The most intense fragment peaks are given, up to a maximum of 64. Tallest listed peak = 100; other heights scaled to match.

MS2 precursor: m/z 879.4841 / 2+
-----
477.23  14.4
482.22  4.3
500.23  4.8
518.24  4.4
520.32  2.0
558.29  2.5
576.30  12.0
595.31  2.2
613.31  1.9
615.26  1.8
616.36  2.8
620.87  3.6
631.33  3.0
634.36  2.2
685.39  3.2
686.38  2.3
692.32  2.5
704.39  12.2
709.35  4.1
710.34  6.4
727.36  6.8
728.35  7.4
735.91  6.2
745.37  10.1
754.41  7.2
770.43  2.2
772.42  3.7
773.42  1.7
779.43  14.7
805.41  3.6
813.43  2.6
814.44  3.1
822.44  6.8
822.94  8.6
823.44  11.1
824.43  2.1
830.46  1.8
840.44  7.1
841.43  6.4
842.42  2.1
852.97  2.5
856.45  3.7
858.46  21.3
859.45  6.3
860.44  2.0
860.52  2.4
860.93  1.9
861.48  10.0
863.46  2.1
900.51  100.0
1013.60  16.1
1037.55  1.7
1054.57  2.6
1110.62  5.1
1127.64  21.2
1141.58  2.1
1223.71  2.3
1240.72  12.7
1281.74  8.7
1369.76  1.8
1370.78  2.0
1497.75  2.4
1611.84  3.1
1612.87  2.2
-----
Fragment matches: y5 = 477.23, y6 +V = 576.30, y7 +K = 704.39, y9 +PV = 900.51, y10 +I = 1013.60, y11 +N = 1127.64, y12 +L = 1240.72, y12(2+) = 620.87, y13 +E = 1369.76, y13(2+) = 685.39, y14(2+) +T = 735.91, y15(2+) +S = 779.43, y16(2+) +S = 822.94, b5 = 518.24, b6 +L = 631.33, b7 +N = 745.37, b8 +I = 858.46, b10 +PV = 1054.57, b12 +KV = 1281.74, b16 = 1611.84, y6-18 = 558.29, y7-18 = 686.38, y11-17 = 1110.62, y12-17 = 1223.71, y15-18(2+) = 770.43, b5-18 = 500.23, b6-18 = 613.31, b7-18 = 727.36, b7-17 = 728.35, b8-18 = 840.44, b8-17 = 841.43, b10-17 = 1037.55, a8 = 830.46, y16(2+) isotope = 823.44, y13 isotope = 1370.78
Ranking:
1. ISSTELNIPVKVGSGQ[Deamidated]K	0.95
Chemical formula: C76H132N20O27 | Monoisotopic mass: 1756.9571 Da | Precursor mass error: -2.0 ppm | Explained intensity: 78% | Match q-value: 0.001 | Order not fixed by the main ion series: P9-V10, G13-Q16

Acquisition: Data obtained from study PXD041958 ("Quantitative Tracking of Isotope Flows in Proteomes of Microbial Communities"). Recorded for this sample: organism: acid mine drainage microbial community; material: biofilm; time: time point 0; setting: laboratory bioreactor, 40 °C, aerobic. Proteolytic enzyme: trypsin. Instrument and fragmentation method: LTQ Orbitrap Velos, CID.